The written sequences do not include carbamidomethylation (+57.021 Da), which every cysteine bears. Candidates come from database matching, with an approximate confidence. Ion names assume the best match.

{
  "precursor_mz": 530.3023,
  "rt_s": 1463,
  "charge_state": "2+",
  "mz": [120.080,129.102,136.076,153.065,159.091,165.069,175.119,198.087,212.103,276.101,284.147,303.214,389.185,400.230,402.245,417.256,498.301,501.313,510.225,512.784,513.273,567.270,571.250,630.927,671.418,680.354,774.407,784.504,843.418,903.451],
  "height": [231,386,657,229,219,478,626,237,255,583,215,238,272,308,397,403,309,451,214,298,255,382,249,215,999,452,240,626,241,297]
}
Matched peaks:
y(1) 175.119
y(4) 402.245
y(5) 501.313
y(7) 671.418
y(8) 784.504
b(2) 276.101
b(3) 389.185
b(2)-CH4SO 212.103
parent-CH4SO++ 498.301
Plausible peptides:
#1 M[+15.9949]QLGIVGLGR: very high
Calculated mass: 1058.5907 Da | Error: -0.6 ppm | Matched intensity: 41% | Backbone bonds with an ion: 5 of 9 | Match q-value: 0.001 | Neutral mass: 1058.590 Da

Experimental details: Sample details: material: biological traces on historical clothing; extract: SDS-PAGE single band, trypsin digest. Cleaved with trypsin. These spectra were measured on Orbitrap Astral.